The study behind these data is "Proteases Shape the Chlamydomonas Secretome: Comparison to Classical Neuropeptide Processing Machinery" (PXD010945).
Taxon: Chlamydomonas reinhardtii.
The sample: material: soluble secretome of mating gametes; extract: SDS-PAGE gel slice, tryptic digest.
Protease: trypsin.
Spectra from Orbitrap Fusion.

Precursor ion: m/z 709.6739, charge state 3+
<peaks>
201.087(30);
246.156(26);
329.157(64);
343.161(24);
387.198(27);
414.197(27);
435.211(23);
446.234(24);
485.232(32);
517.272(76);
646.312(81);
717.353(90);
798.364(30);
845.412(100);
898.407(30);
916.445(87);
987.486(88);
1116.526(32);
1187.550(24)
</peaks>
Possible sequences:
* AAAEAAAGGAGAAAEAAQAEAAEAR, 99%
Molecular formula: C85H139N29O35; Theoretical neutral mass: 2125.9988 Da; Explained intensity: 84%; Cleavages seen: 14 of 24; Protein match: GRIP domain-containing protein (CHLRE_09g398808v5, A0A2K3DEU8); Protein positions: 252-276; Organism: Chlamydomonas reinhardtii; Observed mass: 2126.000 Da; Order not fixed by the main ion series: A1-E4, A7-G11, A22-E23, A24-R25
What each peak is: int AE (201.087); y2 (246.156); b4 (343.161); b5 (414.197); y4 (446.234); b6 (485.232); y5 (517.272); y6 (646.312); y7 (717.353); b11 (798.364); y8 (845.412); y9 (916.445); y10 (987.486); y11 (1116.526); y12 (1187.550)